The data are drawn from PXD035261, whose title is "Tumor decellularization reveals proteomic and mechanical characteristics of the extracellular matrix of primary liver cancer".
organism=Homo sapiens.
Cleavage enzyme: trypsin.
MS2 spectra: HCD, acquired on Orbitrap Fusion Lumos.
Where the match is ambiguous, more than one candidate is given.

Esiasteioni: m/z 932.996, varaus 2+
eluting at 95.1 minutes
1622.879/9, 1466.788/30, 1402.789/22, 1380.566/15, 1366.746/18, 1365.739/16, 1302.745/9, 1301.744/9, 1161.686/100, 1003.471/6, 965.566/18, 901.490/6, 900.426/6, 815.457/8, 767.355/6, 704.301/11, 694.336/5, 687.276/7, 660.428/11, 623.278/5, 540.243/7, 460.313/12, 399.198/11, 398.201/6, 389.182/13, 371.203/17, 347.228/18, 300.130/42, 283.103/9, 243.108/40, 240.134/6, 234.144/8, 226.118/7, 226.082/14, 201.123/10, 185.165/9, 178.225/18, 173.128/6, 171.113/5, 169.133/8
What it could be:
- NQGVTGM[Oxidation]PVSAFTVILSK: 0.99
Modified residues: oxidation on M7; Chemical formula: C82H137N21O26S; Matched intensity: 79%; Backbone bonds with an ion: 10 of 17; Source protein: Collagen alpha-1(X) chain (COL10A1, Q03692); Position in protein: 543-560
What each peak is:
- y2, 234.14
- y3, 347.23
- y4, 460.31
- y6, 660.43
- y9, 965.57
- y11, 1161.69
- y13, 1365.74
- y14, 1466.79
- y16, 1622.88
- b2, 243.11
- b3, 300.13
- b4, 399.20
- b7, 704.30
- b9, 900.43
- y13-CH4SO, 1301.74
- y14-CH4SO, 1402.79
- b2-NH3, 226.08
- b3-NH3, 283.10
- b6-NH3, 540.24
- b7-NH3, 687.28
- a4, 371.20
- internal-VT-CO, 173.13
- internal-VT, 201.12
- y13-CH4SO 13C, 1302.75
- y13 13C, 1366.75